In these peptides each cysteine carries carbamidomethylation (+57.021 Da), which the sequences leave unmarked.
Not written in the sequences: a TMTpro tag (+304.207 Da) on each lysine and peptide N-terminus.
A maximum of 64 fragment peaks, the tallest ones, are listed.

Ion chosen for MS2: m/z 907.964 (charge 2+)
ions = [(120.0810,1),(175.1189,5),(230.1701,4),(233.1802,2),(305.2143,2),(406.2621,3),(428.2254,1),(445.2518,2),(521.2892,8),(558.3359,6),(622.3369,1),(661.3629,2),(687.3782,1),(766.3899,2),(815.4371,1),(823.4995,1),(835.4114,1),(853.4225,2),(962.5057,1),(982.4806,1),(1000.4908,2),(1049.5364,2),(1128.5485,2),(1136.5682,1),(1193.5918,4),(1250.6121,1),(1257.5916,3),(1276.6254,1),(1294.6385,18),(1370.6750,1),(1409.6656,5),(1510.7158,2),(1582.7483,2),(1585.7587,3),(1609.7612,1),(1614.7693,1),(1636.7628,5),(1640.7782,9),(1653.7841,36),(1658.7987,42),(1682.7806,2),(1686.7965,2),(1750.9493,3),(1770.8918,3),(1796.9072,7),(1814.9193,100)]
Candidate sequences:
  TDTGSSFQELGGGVR, 0.99
Modifications: only the fixed ones | Elemental formula: C70[13C]7H124N20[15N]2O28 | Theoretical neutral mass: 1813.9131 Da | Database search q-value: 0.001 | Protein match: Fibrinogen alpha chain (FGA, A0A9F3QUU7) | Position in protein: 19-33 | Taxon: Python bivittatus | Neutral mass: 1813.913 Da | Termini: one end was not made by the enzyme | Residues the ladder does not order: G11-V14
Annotated peaks:
1814.9193,prec
1294.6385,y13
521.2892,b2
558.3359,y6
175.1189,y1
1409.6656,y14
1193.5918,y12
1257.5916,b9
406.2621,b1
853.4225,b6
445.2518,y5
1049.5364,y10
305.2143,cleaved tag
1128.5485,b8
1000.4908,b7
766.3899,b5
962.5057,y9
622.3369,b3
982.4806,b7-H2O
1136.5682,y11
815.4371,y8
1370.6750,b10
428.2254,y5-NH3
687.3782,y7
120.0810,immonium F
1276.6254,y13-H2O
835.4114,b6-H2O

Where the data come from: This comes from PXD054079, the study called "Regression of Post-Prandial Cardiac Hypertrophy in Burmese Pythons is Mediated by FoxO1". Source organism: Python bivittatus. Sample conditions: material: heart ventricle tissue; mixed: pooled feeding timepoints (TMT multiplex). The protease used was trypsin. The mass spectrometer used for acquisition was Q Exactive HF-X. The peak lists were processed by MaxQuant, which moves fragments of known charge to their 1+ m/z.